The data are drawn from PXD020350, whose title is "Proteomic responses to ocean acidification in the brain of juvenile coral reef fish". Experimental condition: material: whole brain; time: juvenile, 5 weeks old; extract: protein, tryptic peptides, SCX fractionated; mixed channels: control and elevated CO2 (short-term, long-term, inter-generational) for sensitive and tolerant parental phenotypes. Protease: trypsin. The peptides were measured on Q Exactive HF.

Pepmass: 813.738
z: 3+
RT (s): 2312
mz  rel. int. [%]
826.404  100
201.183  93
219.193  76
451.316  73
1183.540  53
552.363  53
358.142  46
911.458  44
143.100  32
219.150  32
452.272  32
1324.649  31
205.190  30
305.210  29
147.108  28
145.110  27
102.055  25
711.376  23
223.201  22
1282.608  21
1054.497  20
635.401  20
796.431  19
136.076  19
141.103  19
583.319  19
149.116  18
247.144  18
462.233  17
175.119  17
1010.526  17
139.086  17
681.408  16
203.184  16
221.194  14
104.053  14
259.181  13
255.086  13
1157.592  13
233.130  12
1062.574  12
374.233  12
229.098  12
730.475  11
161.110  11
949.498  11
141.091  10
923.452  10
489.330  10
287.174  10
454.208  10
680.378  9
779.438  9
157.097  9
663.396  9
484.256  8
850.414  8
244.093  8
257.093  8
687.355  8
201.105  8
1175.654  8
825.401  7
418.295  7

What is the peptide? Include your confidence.
(itraq8)-FMQDPMEVFVDDETK(itraq8)
Certainty: high, 99%
Lower-ranked matches: n/a

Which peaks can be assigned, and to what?
imm E = 102.06, imm M = 104.05, tag ion = 305.21, int PME = 358.14, y1 = 451.32, y2 = 552.36, b2 = 583.32, y3-H2O = 663.40, y3 = 681.41, b3 = 711.38, y4 = 796.43, b4 = 826.40, y5 = 911.46, b5 = 923.45, y6 = 1010.53, b6 = 1054.50, y7 = 1157.59, b7 = 1183.54, b8 = 1282.61

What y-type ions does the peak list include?
y1, y2, y3, y4, y5, y6 and y7.

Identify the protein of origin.
RNA helicase (A0A3Q1GLQ9), residues 245 to 259 (other genes whose proteins hold it: 1).